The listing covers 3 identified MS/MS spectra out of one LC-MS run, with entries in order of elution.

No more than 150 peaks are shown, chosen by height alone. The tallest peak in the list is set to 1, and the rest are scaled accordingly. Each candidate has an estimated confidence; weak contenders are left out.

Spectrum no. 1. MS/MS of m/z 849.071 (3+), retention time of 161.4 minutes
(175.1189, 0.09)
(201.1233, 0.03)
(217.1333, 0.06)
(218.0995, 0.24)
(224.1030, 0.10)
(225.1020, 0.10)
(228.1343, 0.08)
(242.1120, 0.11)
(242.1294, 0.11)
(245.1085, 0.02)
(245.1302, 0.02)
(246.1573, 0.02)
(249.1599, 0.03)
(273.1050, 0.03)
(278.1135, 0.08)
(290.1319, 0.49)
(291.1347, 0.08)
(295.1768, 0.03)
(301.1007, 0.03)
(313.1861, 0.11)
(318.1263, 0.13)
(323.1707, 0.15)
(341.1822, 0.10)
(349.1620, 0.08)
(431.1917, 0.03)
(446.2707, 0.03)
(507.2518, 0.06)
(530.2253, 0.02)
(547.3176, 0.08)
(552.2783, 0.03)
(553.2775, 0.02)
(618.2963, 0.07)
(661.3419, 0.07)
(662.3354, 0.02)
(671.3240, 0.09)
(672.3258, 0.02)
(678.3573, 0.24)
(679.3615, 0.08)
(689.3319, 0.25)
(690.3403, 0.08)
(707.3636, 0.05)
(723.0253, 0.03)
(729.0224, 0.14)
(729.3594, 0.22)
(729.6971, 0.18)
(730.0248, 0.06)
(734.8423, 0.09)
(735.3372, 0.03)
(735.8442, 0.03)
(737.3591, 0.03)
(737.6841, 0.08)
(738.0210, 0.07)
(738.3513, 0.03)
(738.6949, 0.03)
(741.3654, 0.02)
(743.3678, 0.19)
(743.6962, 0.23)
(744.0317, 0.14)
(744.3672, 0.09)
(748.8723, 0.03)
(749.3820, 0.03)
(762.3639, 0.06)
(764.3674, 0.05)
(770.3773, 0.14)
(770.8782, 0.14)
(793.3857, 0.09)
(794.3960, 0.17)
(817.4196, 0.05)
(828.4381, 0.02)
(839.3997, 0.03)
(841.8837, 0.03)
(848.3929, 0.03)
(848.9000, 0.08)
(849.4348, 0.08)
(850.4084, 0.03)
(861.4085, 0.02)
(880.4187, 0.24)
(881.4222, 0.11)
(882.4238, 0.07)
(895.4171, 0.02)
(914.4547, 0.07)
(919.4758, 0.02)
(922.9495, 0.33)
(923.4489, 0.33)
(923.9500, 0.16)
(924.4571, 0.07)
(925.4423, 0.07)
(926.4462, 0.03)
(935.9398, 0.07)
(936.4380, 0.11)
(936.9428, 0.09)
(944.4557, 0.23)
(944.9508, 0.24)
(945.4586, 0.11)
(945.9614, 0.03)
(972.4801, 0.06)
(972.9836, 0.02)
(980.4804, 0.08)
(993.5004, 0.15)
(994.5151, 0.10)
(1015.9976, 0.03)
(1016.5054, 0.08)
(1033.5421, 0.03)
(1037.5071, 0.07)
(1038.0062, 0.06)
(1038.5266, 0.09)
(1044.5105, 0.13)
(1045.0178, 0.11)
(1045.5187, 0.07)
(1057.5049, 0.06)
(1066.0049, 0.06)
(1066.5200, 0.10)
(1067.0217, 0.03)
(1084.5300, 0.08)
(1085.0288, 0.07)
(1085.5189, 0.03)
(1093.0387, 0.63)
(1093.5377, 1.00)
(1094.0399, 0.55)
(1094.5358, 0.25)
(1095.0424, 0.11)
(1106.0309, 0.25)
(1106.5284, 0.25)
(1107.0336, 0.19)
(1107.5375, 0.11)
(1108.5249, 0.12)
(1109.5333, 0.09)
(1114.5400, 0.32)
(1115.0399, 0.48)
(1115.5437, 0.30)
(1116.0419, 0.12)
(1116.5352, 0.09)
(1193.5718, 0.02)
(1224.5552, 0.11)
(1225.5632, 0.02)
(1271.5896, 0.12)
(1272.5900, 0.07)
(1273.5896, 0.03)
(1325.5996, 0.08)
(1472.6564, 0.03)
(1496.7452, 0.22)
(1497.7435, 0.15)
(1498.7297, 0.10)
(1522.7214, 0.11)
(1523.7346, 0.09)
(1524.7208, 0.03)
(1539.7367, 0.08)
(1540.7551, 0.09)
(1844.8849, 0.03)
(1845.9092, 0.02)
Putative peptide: [Carbamyl]-WMPGSVPNHPKYDISDMTSIAR (confident)
Residues the ladder does not order: W1-M2, P7-H9, P10-K11, S19-I20
Ions assigned:
  175.1189 y1
  224.1030 int(PGS-H2O)
  242.1120 int(PGS)
  246.1573 y2
  341.1822 int(PGSV)
  349.1620 int(PNH)
  446.2707 y4
  547.3176 y5
  552.2783 int(PGSVPN)
  678.3573 y6
  679.3615 y6 M+1
  729.0224 y20+++
  729.3594 y20+++ M+1
  729.6971 y20+++ M+2
  730.0248 y20+++ M+3
  748.8723 y13++
  793.3857 y7
  880.4187 y8
  881.4222 y8 M+1
  882.4238 y8 M+2
  922.9495 y16++
  923.4489 y16++ M+1
  923.9500 y16++ M+2
  924.4571 y16++ M+3
  972.4801 y17++
  972.9836 y17++ M+1
  993.5004 y9
  1015.9976 y18++
  1044.5105 y19++
  1045.0178 y19++ M+1
  1045.5187 y19++ M+2
  1084.5300 y20-NH3++
  1085.0288 y20-NH3++ M+1
  1093.0387 y20++
  1093.5377 y20++ M+1
  1094.0399 y20++ M+2
  1094.5358 y20++ M+3
  1108.5249 y10
  1109.5333 y10 M+1
  1271.5896 y11
  1272.5900 y11 M+1
  1273.5896 y11 M+2
  1496.7452 y13
  1497.7435 y13 M+1
  1844.8849 y16

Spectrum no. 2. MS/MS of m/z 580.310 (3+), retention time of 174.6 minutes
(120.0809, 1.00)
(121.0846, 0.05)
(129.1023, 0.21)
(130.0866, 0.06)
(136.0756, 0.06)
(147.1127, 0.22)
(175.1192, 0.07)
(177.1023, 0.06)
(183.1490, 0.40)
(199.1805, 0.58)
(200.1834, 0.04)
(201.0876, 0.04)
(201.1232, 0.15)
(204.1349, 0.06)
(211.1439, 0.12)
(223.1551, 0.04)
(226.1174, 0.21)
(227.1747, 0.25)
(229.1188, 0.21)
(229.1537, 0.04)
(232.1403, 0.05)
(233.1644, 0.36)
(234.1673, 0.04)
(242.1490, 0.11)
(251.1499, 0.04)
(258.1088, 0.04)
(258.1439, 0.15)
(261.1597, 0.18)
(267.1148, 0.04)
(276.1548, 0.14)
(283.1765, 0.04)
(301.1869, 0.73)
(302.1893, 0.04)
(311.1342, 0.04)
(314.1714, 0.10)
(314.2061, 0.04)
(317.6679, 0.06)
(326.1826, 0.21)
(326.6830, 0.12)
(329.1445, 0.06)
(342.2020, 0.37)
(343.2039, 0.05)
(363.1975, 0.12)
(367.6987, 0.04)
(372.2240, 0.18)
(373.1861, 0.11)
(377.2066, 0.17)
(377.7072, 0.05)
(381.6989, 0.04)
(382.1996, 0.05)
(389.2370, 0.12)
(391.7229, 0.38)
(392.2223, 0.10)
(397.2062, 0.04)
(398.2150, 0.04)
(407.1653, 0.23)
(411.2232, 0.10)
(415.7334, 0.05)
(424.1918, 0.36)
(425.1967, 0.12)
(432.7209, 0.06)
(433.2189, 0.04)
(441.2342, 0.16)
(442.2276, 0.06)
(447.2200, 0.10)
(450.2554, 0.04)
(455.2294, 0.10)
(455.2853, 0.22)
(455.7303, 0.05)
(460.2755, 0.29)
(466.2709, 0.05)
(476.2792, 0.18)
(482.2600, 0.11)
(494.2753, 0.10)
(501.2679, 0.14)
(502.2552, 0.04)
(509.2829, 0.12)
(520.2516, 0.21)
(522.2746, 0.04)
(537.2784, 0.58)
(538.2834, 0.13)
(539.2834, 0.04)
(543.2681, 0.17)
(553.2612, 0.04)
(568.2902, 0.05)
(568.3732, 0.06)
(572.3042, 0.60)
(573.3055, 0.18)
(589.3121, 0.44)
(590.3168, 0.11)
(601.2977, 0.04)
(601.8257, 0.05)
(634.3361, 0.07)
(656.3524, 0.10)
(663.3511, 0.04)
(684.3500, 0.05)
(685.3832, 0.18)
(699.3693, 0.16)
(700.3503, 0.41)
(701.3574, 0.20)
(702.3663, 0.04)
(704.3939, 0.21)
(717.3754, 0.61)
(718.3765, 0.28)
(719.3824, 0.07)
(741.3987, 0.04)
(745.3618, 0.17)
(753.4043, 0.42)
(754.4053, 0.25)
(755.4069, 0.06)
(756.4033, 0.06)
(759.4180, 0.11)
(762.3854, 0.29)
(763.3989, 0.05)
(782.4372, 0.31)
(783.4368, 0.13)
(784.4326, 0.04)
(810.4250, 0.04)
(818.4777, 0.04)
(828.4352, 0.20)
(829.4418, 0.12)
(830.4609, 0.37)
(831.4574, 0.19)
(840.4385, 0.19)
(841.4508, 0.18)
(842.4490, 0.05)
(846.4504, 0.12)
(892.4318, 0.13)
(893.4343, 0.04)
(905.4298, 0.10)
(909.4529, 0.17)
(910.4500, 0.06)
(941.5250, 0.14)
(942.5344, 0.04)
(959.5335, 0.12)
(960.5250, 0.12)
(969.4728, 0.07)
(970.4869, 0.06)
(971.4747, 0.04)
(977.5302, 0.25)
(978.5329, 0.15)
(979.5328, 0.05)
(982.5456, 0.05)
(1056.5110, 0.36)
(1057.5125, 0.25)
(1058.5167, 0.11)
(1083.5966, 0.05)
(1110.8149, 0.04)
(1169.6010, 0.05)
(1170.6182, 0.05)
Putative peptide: [Carbamyl]-DKHIPQFLQEALEK (confident)
Residues the ladder does not order: D1-H3
Ions assigned:
  120.0809 imm F
  121.0846 imm F M+1
  129.1023 y1-H2O
  130.0866 y1-NH3
  147.1127 y1
  183.1490 int(IP-CO)
  201.0876 int(EA)
  211.1439 int(IP)
  223.1551 int(HI-CO)
  226.1174 int(PQ)
  233.1644 int(FL-CO)
  234.1673 int(FL-CO) M+1
  242.1490 int(LQ)
  251.1499 int(HI)
  258.1088 int(QE)
  258.1439 y2-H2O
  261.1597 int(FL)
  276.1548 y2
  311.1342 int(QEA-H2O)
  314.1714 int(EAL)
  317.6679 b5++
  329.1445 int(QEA)
  373.1861 b6-NH3++
  381.6989 b6++
  389.2370 y3
  407.1653 b3-NH3
  415.7334 y7++
  424.1918 b3
  425.1967 b3 M+1
  442.2276 int(LQEA)
  455.2294 b7++
  455.7303 b7++ M+1
  460.2755 y4
  509.2829 a4
  520.2516 b4-NH3
  537.2784 b4
  538.2834 b4 M+1
  539.2834 b4 M+2
  589.3121 y5
  590.3168 y5 M+1
  601.8257 y10++
  634.3361 b5
  699.3693 y6-H2O
  700.3503 y6-NH3
  701.3574 y6-NH3 M+1
  702.3663 y6-NH3 M+2
  717.3754 y6
  718.3765 y6 M+1
  719.3824 y6 M+2
  745.3618 b6-NH3
  762.3854 b6
  782.4372 y13-NH3++
  830.4609 y7
  831.4574 y7 M+1
  892.4318 b7-NH3
  893.4343 b7-NH3 M+1
  909.4529 b7
  910.4500 b7 M+1
  977.5302 y8
  978.5329 y8 M+1
  979.5328 y8 M+2

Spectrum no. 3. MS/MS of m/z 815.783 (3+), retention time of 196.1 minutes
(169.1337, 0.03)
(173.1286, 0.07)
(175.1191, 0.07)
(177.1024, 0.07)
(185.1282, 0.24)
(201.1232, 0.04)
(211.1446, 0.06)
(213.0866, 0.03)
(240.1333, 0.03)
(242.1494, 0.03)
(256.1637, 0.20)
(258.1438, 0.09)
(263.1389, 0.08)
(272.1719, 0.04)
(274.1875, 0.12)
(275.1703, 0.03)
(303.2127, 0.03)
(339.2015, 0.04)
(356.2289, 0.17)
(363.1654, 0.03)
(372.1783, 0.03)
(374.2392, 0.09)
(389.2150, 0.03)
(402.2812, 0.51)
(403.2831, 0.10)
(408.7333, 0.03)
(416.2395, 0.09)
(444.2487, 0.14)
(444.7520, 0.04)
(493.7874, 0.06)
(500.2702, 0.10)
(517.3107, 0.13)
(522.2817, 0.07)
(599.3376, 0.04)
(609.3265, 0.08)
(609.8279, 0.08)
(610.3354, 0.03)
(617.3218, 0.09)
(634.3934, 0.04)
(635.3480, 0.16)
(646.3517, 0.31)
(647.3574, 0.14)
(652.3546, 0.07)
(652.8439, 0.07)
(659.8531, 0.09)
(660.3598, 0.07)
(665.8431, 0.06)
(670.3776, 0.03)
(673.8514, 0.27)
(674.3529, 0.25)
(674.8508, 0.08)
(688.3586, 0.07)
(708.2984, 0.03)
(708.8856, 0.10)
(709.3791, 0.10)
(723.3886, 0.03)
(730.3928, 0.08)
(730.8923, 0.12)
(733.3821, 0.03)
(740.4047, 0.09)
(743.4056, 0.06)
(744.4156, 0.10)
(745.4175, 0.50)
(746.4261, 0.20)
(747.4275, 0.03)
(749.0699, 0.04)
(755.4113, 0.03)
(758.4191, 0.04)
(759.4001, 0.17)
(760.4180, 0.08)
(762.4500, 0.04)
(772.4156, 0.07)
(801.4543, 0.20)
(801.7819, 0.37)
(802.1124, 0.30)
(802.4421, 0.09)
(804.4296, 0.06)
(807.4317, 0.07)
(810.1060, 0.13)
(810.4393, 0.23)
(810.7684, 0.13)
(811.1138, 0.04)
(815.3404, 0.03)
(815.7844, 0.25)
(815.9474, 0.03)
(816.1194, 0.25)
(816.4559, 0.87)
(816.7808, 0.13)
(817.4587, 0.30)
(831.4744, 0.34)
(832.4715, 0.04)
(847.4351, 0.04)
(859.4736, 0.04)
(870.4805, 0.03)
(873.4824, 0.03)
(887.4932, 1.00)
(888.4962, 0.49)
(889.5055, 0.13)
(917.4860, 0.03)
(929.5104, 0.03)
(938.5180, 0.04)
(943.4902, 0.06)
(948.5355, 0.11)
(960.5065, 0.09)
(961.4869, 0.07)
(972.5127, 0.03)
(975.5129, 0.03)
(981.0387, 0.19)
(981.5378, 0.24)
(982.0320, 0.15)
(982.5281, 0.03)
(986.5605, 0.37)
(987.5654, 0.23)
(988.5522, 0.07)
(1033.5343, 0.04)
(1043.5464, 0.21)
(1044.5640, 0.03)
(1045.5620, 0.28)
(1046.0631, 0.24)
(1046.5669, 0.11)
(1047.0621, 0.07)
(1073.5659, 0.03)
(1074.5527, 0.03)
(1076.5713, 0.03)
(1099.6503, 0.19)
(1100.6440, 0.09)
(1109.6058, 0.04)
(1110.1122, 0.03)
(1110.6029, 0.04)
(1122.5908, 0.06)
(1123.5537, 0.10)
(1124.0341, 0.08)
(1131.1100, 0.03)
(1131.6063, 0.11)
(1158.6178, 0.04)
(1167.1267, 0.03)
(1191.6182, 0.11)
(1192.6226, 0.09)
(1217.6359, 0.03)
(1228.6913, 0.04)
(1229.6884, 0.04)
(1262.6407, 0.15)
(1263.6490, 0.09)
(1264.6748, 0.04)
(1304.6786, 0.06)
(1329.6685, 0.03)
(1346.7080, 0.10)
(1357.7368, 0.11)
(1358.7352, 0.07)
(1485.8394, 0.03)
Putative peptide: [Carbamyl]-IAKESQFLKEELVAAVEDVRK (confident)
Residues the ladder does not order: I1-A2, S5-Q6, R20-K21
Ions assigned:
  240.1333 int(KE-H2O)
  242.1494 int(VAA)
  258.1438 int(KE)
  303.2127 y2
  339.2015 b3-NH3
  356.2289 b3
  363.1654 int(SQF)
  372.1783 int(EEL)
  389.2150 int(QFL)
  402.2812 y3
  403.2831 y3 M+1
  408.7333 y7++
  444.2487 y8++
  444.7520 y8++ M+1
  493.7874 y9++
  500.2702 int(LKEE)
  517.3107 y4
  609.3265 b10++
  609.8279 b10++ M+1
  610.3354 b10++ M+2
  646.3517 y5
  647.3574 y5 M+1
  673.8514 b11++
  674.3529 b11++ M+1
  674.8508 b11++ M+2
  730.3928 b12++
  730.8923 b12++ M+1
  743.4056 y13++
  745.4175 y6
  746.4261 y6 M+1
  747.4275 y6 M+2
  810.1060 p-NH3+++
  810.4393 p-NH3+++ M+1
  810.7684 p-NH3+++ M+2
  815.7844 p+++
  816.1194 p+++ M+1
  847.4351 b7
  870.4805 y8-NH3
  873.4824 y15++
  887.4932 y8
  888.4962 y8 M+1
  889.5055 y8 M+2
  943.4902 b8-NH3
  960.5065 b8
  972.5127 y17-NH3++
  981.0387 y17++
  981.5378 y17++ M+1
  982.0320 y17++ M+2
  982.5281 y17++ M+3
  986.5605 y9
  987.5654 y9 M+1
  1045.5620 y18++
  1046.0631 y18++ M+1
  1046.5669 y18++ M+2
  1047.0621 y18++ M+3
  1099.6503 y10
  1100.6440 y10 M+1
  1109.6058 y19++
  1110.1122 y19++ M+1
  1217.6359 b10
  1228.6913 y11
  1229.6884 y11 M+1
  1329.6685 b11-NH3
  1346.7080 b11
  1357.7368 y12
  1358.7352 y12 M+1
  1485.8394 y13

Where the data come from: The sample analysed here came from Homo sapiens. Conditions of this sample: strain: LoVo. The proteins were cleaved with trypsin. Fragmentation used: HCD.